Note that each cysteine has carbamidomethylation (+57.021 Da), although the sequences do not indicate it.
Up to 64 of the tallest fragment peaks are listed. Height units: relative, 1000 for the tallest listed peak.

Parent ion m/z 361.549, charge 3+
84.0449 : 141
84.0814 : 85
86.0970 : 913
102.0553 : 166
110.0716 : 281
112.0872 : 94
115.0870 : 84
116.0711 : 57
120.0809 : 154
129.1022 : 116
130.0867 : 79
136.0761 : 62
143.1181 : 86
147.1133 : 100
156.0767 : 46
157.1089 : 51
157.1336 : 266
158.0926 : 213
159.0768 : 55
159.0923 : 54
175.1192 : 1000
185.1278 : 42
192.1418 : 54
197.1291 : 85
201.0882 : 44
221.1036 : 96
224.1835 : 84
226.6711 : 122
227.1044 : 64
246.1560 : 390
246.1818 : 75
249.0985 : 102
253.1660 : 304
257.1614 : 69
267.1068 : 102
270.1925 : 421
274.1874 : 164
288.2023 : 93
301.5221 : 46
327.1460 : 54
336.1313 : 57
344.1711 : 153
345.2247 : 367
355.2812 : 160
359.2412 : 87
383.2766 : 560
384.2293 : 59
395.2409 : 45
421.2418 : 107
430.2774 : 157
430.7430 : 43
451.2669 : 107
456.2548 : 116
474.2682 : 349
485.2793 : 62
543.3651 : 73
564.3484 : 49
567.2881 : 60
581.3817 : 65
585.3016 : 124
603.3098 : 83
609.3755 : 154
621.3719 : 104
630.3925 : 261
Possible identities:
1) LRLPEEAVR: 0.99
Modifications: none
Chemical formula: C47H83N15O14
Monoisotopic mass: 1081.6244 Da
Cleavages seen: 8 of 8
Fragment matches:
175.1192: y1
274.1874: y2
345.2247: y3
474.2682: y4
603.3098: y5
485.2793: y8 2+
270.1925: b2
383.2766: b3
192.1418: b3 2+
609.3755: b5
157.1089: y1-H2O
158.0926: y1-NH3
257.1614: y2-NH3
456.2548: y4-H2O
585.3016: y5-H2O
253.1660: b2-NH3
355.2812: a3
581.3817: a5
201.0882: int(EA)
227.1044: int(PE)
84.0449: imm. E-H2O
86.0970: imm. L/I
102.0553: imm. E
112.0872: imm. R-NH3

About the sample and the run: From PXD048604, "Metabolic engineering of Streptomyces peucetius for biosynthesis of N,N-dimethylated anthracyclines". The sample was obtained from Streptomyces peucetius subsp. caesius. Proteolysis: trypsin. Instrument = Q Exactive HF; fragmentation = HCD.